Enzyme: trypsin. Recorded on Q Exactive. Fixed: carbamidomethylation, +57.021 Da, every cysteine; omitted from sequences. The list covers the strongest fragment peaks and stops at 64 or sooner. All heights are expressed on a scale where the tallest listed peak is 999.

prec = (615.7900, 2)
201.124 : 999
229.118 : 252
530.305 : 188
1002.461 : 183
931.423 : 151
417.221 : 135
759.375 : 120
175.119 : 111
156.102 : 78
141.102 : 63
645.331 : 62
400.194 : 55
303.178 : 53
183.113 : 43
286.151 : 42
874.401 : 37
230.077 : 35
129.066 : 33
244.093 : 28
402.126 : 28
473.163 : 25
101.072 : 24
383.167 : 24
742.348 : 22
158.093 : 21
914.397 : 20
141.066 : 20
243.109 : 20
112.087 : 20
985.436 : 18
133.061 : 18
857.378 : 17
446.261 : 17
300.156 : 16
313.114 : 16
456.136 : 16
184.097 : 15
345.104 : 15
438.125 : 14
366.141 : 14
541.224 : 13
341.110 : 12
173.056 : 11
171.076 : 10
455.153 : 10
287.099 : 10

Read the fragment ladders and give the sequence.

For the precursor at m/z 615.7900 in charge state 2+, the neutral mass is 1229.565 Da.

y ladder, read from the C-terminal end, beginning with water plus a proton (19.018):
y1 175.119: +156.101 = R
y2 303.178: +128.059 = Q
y3 417.221: +114.043 = N
y4 530.305: +113.084 = L/I
y5 645.331: +115.026 = D
y6 759.375: +114.044 = N
y7 874.401: +115.026 = D
y8 931.423: +57.022 = G
y9 1002.461: +71.038 = A
Step from the final y ion to the whole peptide (MH+): 228.11 = a gap that may be D + L/I, or E + V, or M + P (this step gives no order)

b series, N-terminal residue first, counted from a proton (1.007):
b2 229.118: +228.111 = a gap that may be D + L/I, or E + V, or M + P (this step gives no order)
b3 300.156: +71.038 = A

Putting the steps together: [228.111 Da]AGDNDLNQR. This is not a full sequence. I and L are not distinguished.

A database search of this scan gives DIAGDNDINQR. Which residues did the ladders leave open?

- DI: calculated 228.111, observed 228.111
The peptide's calculated mass is 1229.564 Da.

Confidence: almost certain
Explained peaks: 175.12 -> y1 +R; 303.18 -> y2 +Q; 417.22 -> y3 +N; 530.31 -> y4 +I; 645.33 -> y5 +D; 759.38 -> y6 +N; 874.40 -> y7 +D; 931.42 -> y8 +G; 1002.46 -> y9 +A; 229.12 -> b2 +DI; 300.16 -> b3 +A; 158.09 -> y1-NH3; 286.15 -> y2-NH3; 400.19 -> y3-NH3; 742.35 -> y6-NH3; 857.38 -> y7-NH3; 914.40 -> y8-NH3; 985.44 -> y9-NH3; 201.12 -> a2; 129.07 -> int(AG); 173.06 -> int(GD); 230.08 -> int(DN); 243.11 -> int(NQ); 244.09 -> int(AGD); 287.10 -> int(GDN); 345.10 -> int(DND); 402.13 -> int(GDND); 101.07 -> Imm-Q; 112.09 -> Imm-R-NH3